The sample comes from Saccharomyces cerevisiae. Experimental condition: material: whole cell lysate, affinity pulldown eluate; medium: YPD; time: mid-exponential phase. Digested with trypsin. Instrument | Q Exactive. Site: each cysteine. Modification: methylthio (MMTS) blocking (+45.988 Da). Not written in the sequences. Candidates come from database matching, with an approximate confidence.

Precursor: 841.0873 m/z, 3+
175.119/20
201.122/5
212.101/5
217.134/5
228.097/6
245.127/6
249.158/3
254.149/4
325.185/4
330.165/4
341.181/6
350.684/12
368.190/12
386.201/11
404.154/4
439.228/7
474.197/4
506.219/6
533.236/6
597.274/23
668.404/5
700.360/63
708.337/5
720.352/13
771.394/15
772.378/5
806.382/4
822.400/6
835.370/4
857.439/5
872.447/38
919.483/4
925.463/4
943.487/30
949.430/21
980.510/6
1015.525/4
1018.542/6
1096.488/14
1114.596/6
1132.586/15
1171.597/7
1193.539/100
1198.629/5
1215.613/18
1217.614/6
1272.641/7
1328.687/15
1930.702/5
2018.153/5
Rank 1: ASSISTNKPESLIPFNDTIESDR [0.90]
Molecular formula: C107H173N29O41
Backbone bonds with an ion: 8 of 22
Protein match: DNA mismatch repair protein MLH1 (MLH1, P38920)
Order not fixed by the main ion series: A1-L12, T18-I19, E20-D22
Fragment assignments: 1193.539 = y10 | 597.274 = y10++ | 949.430 = y8 | 175.119 = y1 | 1215.613 = b12 | 771.394 = b8-H2O | 1328.687 = b13 | 1096.488 = y9 | 720.352 = y6 | 386.201 = b8-H2O++ | 228.097 = b3-H2O | 245.127 = int PF | 341.181 = b4-H2O | 506.219 = y4 | 772.378 = b8-NH3 | 217.134 = int PF-CO | 201.122 = int SI | 474.197 = int PFND | 330.165 = int ESL | 835.370 = y7